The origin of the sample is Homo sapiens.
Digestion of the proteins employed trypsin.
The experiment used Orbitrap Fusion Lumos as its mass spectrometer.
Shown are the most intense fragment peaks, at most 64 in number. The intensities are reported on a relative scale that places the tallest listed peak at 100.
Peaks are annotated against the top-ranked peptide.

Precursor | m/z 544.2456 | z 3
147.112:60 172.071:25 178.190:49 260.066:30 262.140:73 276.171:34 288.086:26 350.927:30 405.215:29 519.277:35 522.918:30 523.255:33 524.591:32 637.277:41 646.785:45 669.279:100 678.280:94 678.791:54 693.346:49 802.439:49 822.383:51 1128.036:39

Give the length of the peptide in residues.
14 amino acid residues.

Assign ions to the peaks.
147.11 y1
262.14 y2
276.17 b2
405.22 b3
519.28 y4
522.92 parent-CH4SO^3
523.26 parent-CH4SO^3+i
669.28 y12-H2O^2
678.28 y12^2
693.35 y6
822.38 y7

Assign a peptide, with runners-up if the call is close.
FKEGAEM[+15.9949]ESSKEDK
Assignment confidence: 99%